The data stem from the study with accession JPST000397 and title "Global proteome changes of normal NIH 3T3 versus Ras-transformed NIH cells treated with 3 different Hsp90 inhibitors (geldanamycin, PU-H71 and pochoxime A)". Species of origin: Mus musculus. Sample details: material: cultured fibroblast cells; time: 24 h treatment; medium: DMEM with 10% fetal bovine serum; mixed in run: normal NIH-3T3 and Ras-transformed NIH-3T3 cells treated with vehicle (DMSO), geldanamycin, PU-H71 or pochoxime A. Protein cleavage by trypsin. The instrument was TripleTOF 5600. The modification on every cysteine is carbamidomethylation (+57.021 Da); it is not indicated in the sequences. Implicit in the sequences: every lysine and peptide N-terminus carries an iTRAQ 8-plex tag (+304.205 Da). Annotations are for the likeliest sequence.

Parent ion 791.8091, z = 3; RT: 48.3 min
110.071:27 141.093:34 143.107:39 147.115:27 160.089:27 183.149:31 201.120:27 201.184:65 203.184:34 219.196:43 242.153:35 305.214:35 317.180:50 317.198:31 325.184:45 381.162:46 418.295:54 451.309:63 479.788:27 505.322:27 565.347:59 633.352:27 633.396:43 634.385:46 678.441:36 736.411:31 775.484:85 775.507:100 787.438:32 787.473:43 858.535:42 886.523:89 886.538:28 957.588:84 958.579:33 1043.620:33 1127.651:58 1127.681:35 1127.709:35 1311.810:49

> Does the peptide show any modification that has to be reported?
No modification to report.

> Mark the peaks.
  451.309 y1
  678.441 y4
  775.507 y5
  418.295 b1
  505.322 b2
  633.396 b3
  787.473 b5
  886.523 b6
  1127.681 b9
  1311.810 b11
  858.535 y6-H2O
  305.214 cleaved tag

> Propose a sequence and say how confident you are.
LSQPGVAIGLAWTPLGGK
Probability: 0.99

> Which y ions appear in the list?
y1, y4 and y5.

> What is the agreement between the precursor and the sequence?
The theoretical value, m/z 791.8087, yields a relative error of +0.6 ppm.

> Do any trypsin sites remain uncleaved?
No missed sites.